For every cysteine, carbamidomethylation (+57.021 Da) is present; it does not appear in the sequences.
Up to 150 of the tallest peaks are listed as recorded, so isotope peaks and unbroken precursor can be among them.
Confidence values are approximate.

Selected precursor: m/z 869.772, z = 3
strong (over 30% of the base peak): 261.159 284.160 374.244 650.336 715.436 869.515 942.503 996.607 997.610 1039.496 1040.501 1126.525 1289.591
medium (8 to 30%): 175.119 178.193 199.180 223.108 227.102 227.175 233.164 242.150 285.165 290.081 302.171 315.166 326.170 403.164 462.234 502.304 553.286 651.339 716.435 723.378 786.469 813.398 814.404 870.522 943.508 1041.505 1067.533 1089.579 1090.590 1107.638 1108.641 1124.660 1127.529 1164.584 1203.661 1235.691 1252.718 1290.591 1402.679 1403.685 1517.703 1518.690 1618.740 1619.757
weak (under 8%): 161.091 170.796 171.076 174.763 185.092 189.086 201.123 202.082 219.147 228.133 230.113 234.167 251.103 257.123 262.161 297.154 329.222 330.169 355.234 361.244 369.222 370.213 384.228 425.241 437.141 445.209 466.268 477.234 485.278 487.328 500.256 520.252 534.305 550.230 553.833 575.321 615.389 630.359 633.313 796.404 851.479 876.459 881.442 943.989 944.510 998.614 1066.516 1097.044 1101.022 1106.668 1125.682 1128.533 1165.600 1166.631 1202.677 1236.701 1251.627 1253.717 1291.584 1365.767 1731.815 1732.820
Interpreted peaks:
161.091 a2
171.076 b2-H2O
175.119 y1
189.086 b2
284.160 b3-H2O
285.165 b3-H2O isotope
297.154 int. INS-H2O
302.171 b3
315.166 int. INS
462.234 int. NSLF
477.234 int. FLTD
520.252 y9^2+
553.286 y5
633.313 y6-NH3
650.336 y6
651.339 y6 isotope
813.398 y7
814.404 y7 isotope
1039.496 y9
1040.501 y9 isotope
1041.505 y9 2nd isotope
1097.044 y19^2+
1126.525 y10
1127.529 y10 isotope
1128.533 y10 2nd isotope
1251.627 y22-H2O^2+
1289.591 y11
1290.591 y11 isotope
1291.584 y11 2nd isotope
1402.679 y12
1403.685 y12 isotope
1517.703 y13
1618.740 y14
1731.815 y15
1732.820 y15 isotope
Top candidate: STLINSLFLTDLYSPEYPGPSHR, 99%
Modified residues: none | Molecular formula: C119H179N29O37 | Backbone bonds with an ion: 14 of 22 | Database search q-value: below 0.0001 | Measured neutral mass: 2606.294 Da
Probably co-isolated: LFLLQQPLAPSGLTLK (2+), giving b2 261.159, y3 361.244, b3 374.244, b4 487.328, b5 615.389, y7 715.436, y8 786.469, y10 996.607, y11 1124.660, y12 1252.718

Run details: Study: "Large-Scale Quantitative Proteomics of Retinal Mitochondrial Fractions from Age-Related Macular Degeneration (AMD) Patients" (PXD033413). This one is from Homo sapiens. Conditions of this sample: material: retinal pigment epithelium, organelle-enriched fraction; clinical group: early AMD (Minnesota Grading System stage 2). Peptides were produced with trypsin as the protease. Note that the instrument was Orbitrap Fusion Lumos.